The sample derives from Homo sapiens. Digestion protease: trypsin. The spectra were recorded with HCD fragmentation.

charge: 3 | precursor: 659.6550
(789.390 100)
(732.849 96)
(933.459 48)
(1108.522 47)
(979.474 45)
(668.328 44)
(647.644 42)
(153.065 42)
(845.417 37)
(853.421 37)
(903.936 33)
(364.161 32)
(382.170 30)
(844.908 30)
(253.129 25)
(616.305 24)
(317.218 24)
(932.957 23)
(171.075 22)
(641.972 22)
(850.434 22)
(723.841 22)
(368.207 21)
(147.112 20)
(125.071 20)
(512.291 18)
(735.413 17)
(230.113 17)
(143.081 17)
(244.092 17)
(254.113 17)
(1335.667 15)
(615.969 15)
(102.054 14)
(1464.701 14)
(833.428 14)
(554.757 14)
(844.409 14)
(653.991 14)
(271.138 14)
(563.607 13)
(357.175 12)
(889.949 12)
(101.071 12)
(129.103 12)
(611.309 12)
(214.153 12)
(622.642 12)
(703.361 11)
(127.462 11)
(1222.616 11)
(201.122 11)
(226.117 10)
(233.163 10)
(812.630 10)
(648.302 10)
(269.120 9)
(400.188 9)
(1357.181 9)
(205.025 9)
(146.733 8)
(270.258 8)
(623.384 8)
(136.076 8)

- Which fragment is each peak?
  147.112,y1 +K
317.218,y3 +GL
735.413,y6 +FRD
368.207,y6^2
850.434,y7 +D
979.474,y8 +E
1108.522,y9 +E
554.757,y9^2
611.309,y10^2 +I
1335.667,y11 +N
668.328,y11^2
1464.701,y12 +E
732.849,y12^2
789.390,y13^2 +I
853.421,y14^2 +Q
903.936,y15^2 +T
171.075,b2 +[Acetyl]-AG
400.188,b4 +TQ
129.103,y1-H2O
723.841,y12-H2O^2
844.409,y14-H2O^2
844.908,y14-NH3^2
153.065,b2-H2O
254.113,b3-H2O
382.170,b4-H2O
143.081,a2
653.991,p-NH3^3
230.113,internal TQ
244.092,internal EN
357.175,internal IEN
101.071,immonium Q
102.054,immonium E
845.417,y14-NH3^2 M+1

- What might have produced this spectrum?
  * [Acetyl]-AGTQIENIEEDFRDGLK: very high, 99%